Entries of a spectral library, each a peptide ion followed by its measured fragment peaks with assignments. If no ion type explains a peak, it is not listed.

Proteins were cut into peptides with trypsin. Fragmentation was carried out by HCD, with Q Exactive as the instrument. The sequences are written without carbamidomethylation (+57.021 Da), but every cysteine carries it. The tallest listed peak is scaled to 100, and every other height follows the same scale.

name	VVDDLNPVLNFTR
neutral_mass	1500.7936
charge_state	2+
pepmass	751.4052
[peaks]
120.081:52.8 immonium F
171.150:37.9 a2
175.119:18.8 y1
199.145:21.1 b2
330.128:9.6 internal-VDD
363.167:27.1 internal-NFT
429.199:15.5 b4
443.214:11.1 internal-VDDL
537.281:11.7 y4
650.364:8.2 y5
846.485:100.0 y7
960.531:39.8 y8
1073.617:10.1 y9
1188.636:8.1 y10
1303.671:24.5 y11
Confidence: 0.99

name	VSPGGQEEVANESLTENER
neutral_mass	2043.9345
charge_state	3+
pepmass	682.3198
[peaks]
102.056:21.1 immonium E
159.113:16.0 a2
173.128:5.7 internal-SL-CO
175.119:18.0 y1
186.087:11.3 internal-GQ
187.107:20.5 b2
201.123:3.7 internal-SL
215.138:3.5 internal-LT
216.098:6.3 internal-NE-CO
226.082:4.0 internal-NE-H2O
244.093:13.6 internal-NE
304.162:3.0 y2
315.132:5.5 internal-GQE
324.652:6.3 y5²⁺
340.162:11.8 internal-PGGQ
469.203:12.5 internal-PGGQE
547.249:33.1 y4
598.246:24.9 internal-PGGQEE
648.295:100.0 y5
655.304:2.9 b7
743.361:6.1 y6-H2O
761.378:39.6 y6
784.344:16.2 b8
830.392:6.9 y7-H2O
848.413:70.4 y7
865.397:4.0 b9-H2O
883.422:14.4 b9
954.453:8.8 b10
959.436:3.6 y8-H2O
977.453:16.9 y8
1074.480:4.5 y9-NH3
1091.499:14.0 y9
1145.509:6.3 y10-NH3
1162.539:13.1 y10
1266.569:3.0 b13-H2O
Confidence: 0.99

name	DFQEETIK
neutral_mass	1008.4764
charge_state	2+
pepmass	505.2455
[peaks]
101.072:10.5 immonium Q
102.055:2.6 immonium E
120.081:27.5 immonium F
129.103:5.5 y1-H2O
130.087:5.8 y1-NH3
147.113:15.8 y1
235.108:100.0 a2
245.093:3.2 b2-H2O
258.109:2.7 internal-QE
260.197:5.2 y2
263.103:8.7 b2
276.133:1.9 internal-FQ
342.130:3.5 internal-EET-H2O
360.140:3.4 internal-EET
361.246:8.4 y3
365.193:8.2 y6-H2O²⁺
391.162:2.0 b3
447.736:1.0 y7²⁺
472.278:2.6 y4-H2O
490.289:9.1 y4
601.319:5.2 y5-H2O
619.330:26.4 y5
729.376:9.7 y6-H2O
730.364:31.4 y6-NH3
747.388:32.1 y6
Confidence: 0.99